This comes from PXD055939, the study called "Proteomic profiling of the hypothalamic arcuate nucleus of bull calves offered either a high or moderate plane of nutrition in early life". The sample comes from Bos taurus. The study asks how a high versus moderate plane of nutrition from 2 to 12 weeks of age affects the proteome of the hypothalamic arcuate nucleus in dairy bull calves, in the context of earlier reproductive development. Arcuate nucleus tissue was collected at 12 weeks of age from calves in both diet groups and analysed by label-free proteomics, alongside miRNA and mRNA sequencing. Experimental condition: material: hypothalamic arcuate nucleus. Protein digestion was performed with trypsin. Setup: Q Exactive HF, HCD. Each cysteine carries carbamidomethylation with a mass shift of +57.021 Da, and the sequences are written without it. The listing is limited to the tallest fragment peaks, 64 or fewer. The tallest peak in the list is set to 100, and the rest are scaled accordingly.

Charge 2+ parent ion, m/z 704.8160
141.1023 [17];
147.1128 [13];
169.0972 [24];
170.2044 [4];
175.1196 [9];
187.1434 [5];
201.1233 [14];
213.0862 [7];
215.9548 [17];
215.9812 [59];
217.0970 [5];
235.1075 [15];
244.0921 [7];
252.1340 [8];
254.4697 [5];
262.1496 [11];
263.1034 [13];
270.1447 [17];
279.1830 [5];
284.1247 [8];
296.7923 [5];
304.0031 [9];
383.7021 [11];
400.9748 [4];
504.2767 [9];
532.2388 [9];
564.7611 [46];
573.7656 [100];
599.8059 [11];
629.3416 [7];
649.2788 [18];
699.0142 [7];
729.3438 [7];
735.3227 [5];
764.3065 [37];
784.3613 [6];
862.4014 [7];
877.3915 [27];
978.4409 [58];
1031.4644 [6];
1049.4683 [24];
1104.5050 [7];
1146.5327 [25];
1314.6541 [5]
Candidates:
  FDPATLDEEESR, probability 99%
Modifications: none
Precursor error: +1.4 ppm
From protein: Calcitonin receptor-stimulating peptide 1 (CRSP1, Q75V95)
Location: 36-47
Precursor neutral mass: 1407.617 Da
Order taken from the database: F1-D2
Peaks accounted for: 175.1196 -> y1 | 262.1496 -> y2 | 649.2788 -> y5 | 764.3065 -> y6 | 877.3915 -> y7 | 978.4409 -> y8 | 1049.4683 -> y9 | 1146.5327 -> y10 | 573.7656 -> y10++ | 263.1034 -> b2 | 532.2388 -> b5 | 1031.4644 -> y9-H2O | 564.7611 -> y10-H2O++ | 235.1075 -> a2 | 141.1023 -> int. PA-CO | 169.0972 -> int. PA | 213.0862 -> int. DP | 252.1340 -> int. PAT-H2O | 270.1447 -> int. PAT | 284.1247 -> int. DPA